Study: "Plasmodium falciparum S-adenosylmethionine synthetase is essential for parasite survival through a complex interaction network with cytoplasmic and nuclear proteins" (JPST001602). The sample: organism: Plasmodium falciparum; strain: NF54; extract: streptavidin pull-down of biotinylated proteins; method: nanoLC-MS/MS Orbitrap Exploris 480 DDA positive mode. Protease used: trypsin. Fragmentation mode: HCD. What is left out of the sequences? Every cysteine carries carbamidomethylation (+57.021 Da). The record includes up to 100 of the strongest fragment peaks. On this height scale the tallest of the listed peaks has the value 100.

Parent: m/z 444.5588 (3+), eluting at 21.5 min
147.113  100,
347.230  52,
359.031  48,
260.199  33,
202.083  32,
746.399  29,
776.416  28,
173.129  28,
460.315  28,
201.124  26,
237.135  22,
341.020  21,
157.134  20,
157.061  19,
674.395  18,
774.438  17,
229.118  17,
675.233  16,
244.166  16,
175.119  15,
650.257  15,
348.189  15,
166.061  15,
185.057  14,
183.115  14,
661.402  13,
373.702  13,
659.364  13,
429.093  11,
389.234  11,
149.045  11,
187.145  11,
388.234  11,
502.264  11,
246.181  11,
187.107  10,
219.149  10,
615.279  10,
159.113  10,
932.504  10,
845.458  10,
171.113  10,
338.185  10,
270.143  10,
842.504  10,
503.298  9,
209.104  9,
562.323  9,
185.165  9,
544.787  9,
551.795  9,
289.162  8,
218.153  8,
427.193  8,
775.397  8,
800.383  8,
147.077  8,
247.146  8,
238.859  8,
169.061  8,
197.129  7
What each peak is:
y1 147.113
y2 260.199
y3 347.230
y4 460.315
y8^2+ 502.264
y9^2+ 551.795
a2 202.083
Candidates, best first: {"NDVHNEYISIK": "secure"}
Mods: none; Molecular formula: C58H90N16O20; Monoisotopic mass: 1330.6517 Da; Share of listed intensity explained: 26%; Order taken from the database: N1-D2, H4-Y7